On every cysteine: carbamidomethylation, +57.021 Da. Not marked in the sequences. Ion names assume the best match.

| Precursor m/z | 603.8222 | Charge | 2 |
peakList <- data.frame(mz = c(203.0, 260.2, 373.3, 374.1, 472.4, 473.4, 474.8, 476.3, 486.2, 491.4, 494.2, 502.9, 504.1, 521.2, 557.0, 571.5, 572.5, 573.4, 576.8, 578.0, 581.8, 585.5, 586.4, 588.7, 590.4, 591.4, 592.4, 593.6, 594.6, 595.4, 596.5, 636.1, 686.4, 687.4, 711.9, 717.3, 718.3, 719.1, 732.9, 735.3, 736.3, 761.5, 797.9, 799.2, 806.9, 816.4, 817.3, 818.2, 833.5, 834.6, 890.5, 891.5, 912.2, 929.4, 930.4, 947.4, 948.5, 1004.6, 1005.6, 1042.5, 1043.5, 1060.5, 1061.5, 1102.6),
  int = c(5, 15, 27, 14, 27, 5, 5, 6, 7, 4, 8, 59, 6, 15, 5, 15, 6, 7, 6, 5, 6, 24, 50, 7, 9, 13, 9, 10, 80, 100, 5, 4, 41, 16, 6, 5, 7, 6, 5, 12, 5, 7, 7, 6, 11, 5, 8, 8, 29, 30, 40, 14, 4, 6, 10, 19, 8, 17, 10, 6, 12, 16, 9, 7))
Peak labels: 260.2 (y2 +LK) | 373.3 (y3 +I) | 472.4 (y4 +V) | 571.5 (y5 +V) | 686.4 (y6 +D) | 833.5 (y7 +F) | 890.5 (y8 +G) | 1004.6 (y9 +N) | 502.9 (y9++) | 203.0 (b2 +DS) | 374.1 (b4 +NG) | 521.2 (b5 +F) | 636.1 (b6 +D) | 735.3 (b7 +V) | 947.4 (b9 +VI) | 1060.5 (b10 +L) | 717.3 (b7-H2O) | 718.3 (b7-NH3) | 817.3 (b8-NH3) | 929.4 (b9-H2O) | 930.4 (b9-NH3) | 1042.5 (b10-H2O) | 1043.5 (b10-NH3) | 594.6 (precursor-H2O++) | 473.4 (y4 13C) | 572.5 (y5 13C) | 687.4 (y6 13C) | 736.3 (b7 13C) | 891.5 (y8 13C) | 948.5 (b9 13C) | 1005.6 (y9 13C) | 1061.5 (b10 13C)
Sequence: DSNGFDVVILK, almost certain
Molecular formula: C54H87N13O18 | Calculated mass: 1205.6292 Da | Error: +0.5 ppm | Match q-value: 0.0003 | Neutral mass: 1205.630 Da | Residues whose order the peaks leave open: D1-S2

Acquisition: Taxonomy: Ceratopteris richardii. Sample details: run type: fraction series; material: frond extract; extract: native extract, size exclusion chromatography. Proteins were digested with trypsin. Mass spectrometer: Orbitrap Fusion. Fragments were measured at unit resolution, so match them within 0.5 m/z.